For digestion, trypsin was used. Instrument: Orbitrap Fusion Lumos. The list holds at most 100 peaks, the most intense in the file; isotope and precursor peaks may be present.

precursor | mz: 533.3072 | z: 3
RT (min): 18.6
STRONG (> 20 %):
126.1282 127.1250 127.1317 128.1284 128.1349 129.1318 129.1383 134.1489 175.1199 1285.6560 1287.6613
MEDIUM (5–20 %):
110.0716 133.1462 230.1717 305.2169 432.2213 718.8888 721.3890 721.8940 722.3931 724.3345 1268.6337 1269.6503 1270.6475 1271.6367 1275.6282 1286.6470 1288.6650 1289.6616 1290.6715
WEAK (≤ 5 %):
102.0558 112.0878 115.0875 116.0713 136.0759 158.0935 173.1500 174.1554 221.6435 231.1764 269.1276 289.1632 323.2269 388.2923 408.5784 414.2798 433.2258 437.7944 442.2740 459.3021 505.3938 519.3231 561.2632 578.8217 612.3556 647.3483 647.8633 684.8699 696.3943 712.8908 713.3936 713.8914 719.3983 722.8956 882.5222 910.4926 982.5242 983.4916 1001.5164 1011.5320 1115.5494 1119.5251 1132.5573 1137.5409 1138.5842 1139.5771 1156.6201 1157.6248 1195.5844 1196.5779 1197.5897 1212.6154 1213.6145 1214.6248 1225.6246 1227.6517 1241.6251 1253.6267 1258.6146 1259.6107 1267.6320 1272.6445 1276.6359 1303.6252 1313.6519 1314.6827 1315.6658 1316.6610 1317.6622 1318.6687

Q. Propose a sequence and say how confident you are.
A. [TMTpro]-HK[TMTpro]YEGAER, high

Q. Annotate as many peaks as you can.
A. imm(E) (102.0558) | imm(H) (110.0716) | imm(R-NH3) (112.0878) | tag reporter (126.1282) | tag reporter (127.1250) | tag reporter (127.1317) | tag reporter (128.1284) | tag reporter (128.1349) | tag reporter (129.1318) | tag reporter (129.1383) | tag reporter (133.1462) | tag reporter (134.1489) | imm(Y) (136.0759) | y1-NH3 (158.0935) | y1 (175.1199) | b1 2+ (221.6435) | tag ion (305.2169) | a1 (414.2798) | y4 (432.2213) | y4 isotope (433.2258) | b2 2+ (437.7944) | b1 (442.2740) | b3 2+ (519.3231) | y5 (561.2632) | y7 2+ (578.8217) | b5 2+ (612.3556) | b6 2+ (647.8633) | y6 (724.3345) | y7 (1156.6201) | y7 isotope (1157.6248)

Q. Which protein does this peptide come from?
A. Isoform 3 of Elongation factor 1-delta (Eef1d, P57776-3), residues 18 to 25; the same sequence is also encoded elsewhere (other genes: 1).

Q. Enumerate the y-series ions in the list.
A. y1, y4, y5, y6 and y7.

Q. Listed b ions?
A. b1, b2, b3, b5 and b6.